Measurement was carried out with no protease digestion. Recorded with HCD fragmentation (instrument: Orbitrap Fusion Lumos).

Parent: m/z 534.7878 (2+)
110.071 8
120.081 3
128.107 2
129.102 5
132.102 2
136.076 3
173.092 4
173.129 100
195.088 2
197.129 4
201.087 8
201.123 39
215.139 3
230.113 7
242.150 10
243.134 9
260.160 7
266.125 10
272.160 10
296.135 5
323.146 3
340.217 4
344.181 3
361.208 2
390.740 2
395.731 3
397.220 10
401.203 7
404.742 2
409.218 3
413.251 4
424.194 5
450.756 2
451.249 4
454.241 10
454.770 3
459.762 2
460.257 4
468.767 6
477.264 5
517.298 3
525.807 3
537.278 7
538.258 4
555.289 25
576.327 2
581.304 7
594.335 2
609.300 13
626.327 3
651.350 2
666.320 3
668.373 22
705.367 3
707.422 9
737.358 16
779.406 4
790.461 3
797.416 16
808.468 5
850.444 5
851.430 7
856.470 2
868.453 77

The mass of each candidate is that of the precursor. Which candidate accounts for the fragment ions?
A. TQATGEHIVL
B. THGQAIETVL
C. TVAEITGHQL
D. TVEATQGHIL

Pick C, TVAEITGHQL. Count the b and y ions that match: 2 for A, 4 for B, 11 for C and 5 for D.

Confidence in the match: 99%
Identified fragments: y1 at 132.102, y2 at 260.160, y3 at 397.220, y4 at 454.241, y5 at 555.289, y6 at 668.373, y7 at 797.416, y8 at 868.453, b2 at 201.123, b3 at 272.160, b4 at 401.203, y2-H2O at 242.150, y2-NH3 at 243.134, y5-H2O at 537.278, y5-NH3 at 538.258, y6-NH3 at 651.350, y7-H2O at 779.406, y8-H2O at 850.444, y8-NH3 at 851.430, a2 at 173.129, AE-CO internal at 173.092, GH internal at 195.088, IT-H2O internal at 197.129, AE internal at 201.087, IT internal at 215.139, TGH internal at 296.135, GHQ internal at 323.146, EIT internal at 344.181, ITGH internal at 409.218, TGHQ internal at 424.194, immonium H at 110.071
Probable co-eluting peptide: HQKSILTQI [z=2] - b2 at 266.125, y3 at 361.208, b5 at 594.335, b6 at 707.422, b7 at 808.468